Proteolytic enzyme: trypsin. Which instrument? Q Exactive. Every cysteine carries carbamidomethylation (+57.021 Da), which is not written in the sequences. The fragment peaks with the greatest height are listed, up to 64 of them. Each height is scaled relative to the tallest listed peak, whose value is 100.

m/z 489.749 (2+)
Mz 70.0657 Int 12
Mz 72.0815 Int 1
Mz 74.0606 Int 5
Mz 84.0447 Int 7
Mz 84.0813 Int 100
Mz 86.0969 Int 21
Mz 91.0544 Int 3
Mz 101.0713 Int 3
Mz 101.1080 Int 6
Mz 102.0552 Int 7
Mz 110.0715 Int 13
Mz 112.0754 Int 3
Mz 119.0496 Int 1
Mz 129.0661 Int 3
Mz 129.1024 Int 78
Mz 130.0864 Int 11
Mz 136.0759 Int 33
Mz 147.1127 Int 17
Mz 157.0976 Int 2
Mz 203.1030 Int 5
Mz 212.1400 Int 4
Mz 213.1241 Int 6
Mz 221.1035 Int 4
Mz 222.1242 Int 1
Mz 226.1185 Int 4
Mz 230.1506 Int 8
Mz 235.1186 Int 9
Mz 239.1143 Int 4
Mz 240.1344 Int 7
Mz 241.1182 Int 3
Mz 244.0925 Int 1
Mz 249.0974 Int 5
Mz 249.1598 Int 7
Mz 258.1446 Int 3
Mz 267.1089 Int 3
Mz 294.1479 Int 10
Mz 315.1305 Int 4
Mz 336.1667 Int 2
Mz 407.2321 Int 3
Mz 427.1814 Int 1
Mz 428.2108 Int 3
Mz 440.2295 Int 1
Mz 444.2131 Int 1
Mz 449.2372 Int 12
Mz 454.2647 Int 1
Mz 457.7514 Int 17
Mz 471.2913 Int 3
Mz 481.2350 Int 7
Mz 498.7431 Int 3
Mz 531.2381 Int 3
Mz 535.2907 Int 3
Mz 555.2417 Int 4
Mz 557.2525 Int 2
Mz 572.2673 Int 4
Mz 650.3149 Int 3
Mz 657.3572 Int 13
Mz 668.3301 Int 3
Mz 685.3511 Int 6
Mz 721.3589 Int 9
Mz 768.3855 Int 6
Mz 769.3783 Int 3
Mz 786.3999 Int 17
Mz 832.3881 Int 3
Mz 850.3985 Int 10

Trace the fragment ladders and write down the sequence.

Since the precursor at m/z 489.749 has charge 2+, its neutral mass is 977.483 Da.

y series, C-terminal end first, starting from the mass of water plus a proton (19.018):
y1 147.1127: +128.0949 = K
y2 294.1479: +147.0352 = M(+15.99)
y3 407.2321: +113.0842 = L/I
y4 535.2907: +128.0586 = Q
y5 650.3149: +115.0242 = D
y6 721.3589: +71.0440 = A
y7 850.3985: +129.0396 = E
Gap from the last y ion to MH+: 128.09 = K

For the b series, read from the N-terminus and start from a proton (1.007):
b2 258.1446: +257.1373 = a gap, perhaps E + K, or R + T
b? 444.2131: +186.0685 = a gap, perhaps W, or A + D, or E + G
b? 572.2673: +128.0542 = Q
b? 685.3511: +113.0838 = L/I
b? 832.3881: +147.0370 = M(+15.99)
Gap from the last b ion to MH+ - H2O: 128.09 = K

So the match is KEADQLM[+15.9949]K, and its mass works out to 977.485 Da. The ladders do not distinguish L from I.

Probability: 0.99
Fragment assignments:
* 84.04 = Imm-E-H2O
* 84.08 = Imm-K-NH3
* 86.10 = Imm-L/I
* 101.07 = Imm-Q
* 101.11 = a1+
* 102.06 = Imm-E
* 129.10 = y1-H2O+
* 130.09 = y1-NH3+
* 147.11 = y1+
* 230.15 = a2+
* 240.13 = b2-H2O+
* 241.12 = b2-NH3+
* 258.14 = b2+
* 294.15 = y2+
* 315.13 = internal ADQ
* 407.23 = y3+
* 427.18 = b4-NH3+
* 428.21 = internal ADQL
* 444.21 = b4+
* 457.75 = parent-CH4SO++
* 471.29 = y4-CH4SO+
* 481.24 = parent-NH3++
* 535.29 = y4+
* 555.24 = b5-NH3+
* 572.27 = b5+
* 650.31 = y5+
* 657.36 = a6+
* 668.33 = b6-NH3+
* 685.35 = b6+
* 721.36 = y6+
* 768.39 = b7-CH4SO+
* 786.40 = y7-CH4SO+
* 832.39 = b7+
* 850.40 = y7+